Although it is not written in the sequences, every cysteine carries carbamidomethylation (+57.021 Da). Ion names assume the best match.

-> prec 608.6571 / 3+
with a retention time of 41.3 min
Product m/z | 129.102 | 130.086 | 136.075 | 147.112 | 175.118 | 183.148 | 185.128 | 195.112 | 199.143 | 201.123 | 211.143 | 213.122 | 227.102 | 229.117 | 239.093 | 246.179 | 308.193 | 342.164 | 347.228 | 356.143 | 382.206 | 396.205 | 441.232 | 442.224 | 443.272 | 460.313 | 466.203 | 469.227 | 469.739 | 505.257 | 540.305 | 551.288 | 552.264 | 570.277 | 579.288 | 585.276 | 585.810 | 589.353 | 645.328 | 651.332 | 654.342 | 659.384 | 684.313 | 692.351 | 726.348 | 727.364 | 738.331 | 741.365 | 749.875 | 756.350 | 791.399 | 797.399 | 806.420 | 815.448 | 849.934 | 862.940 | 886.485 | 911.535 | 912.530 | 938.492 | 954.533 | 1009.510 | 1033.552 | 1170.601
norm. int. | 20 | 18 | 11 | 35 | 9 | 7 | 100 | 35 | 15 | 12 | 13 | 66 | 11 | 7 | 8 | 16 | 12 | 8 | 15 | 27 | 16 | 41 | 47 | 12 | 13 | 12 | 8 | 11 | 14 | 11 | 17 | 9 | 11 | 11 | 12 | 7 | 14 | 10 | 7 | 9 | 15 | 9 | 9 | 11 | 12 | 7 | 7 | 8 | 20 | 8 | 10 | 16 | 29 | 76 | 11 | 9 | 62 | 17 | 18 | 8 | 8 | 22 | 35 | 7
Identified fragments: 147.112 is y1, 246.179 is y2, 347.228 is y3, 460.313 is y4, 589.353 is y5, 815.448 is y7, 886.485 is y8, 1033.552 is y9, 1170.601 is y10, 585.810 is y10^2, 749.875 is y13^2, 806.420 is y14^2, 849.934 is y15^2, 213.122 is b2, 441.232 is b4, 540.305 is b5, 654.342 is b6, 791.399 is b7, 396.205 is b7^2, 469.739 is b8^2, 1009.510 is b9, 505.257 is b9^2, 129.102 is y1-18, 130.086 is y1-17, 741.365 is y13-17^2, 195.112 is b2-18, 308.193 is b3-18, 185.128 is a2, 201.123 is int SL, 227.102 is int PE, 229.117 is int LD, 356.143 is int PEE, 466.203 is int DVNH, 469.227 is int PEEL, 570.277 is int PEELT
Best match: (+26)-VSLDVNHFAPEELTVK (85%); alternatively something else (15%)
Calculated monoisotopic mass: 1822.9465 Da | Precursor mass error: +1.6 ppm | Share of listed intensity explained: 74% | Cleavages seen: 14 of 15 | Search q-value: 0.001 | Neutral mass: 1822.949 Da

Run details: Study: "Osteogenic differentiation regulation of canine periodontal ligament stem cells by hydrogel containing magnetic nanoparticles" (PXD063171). This one is from Canis lupus lupus. Conditions of this sample: material: periodontal ligament stem cells. Proteins were cut into peptides with trypsin. Measurements were performed with Q Exactive as the instrument.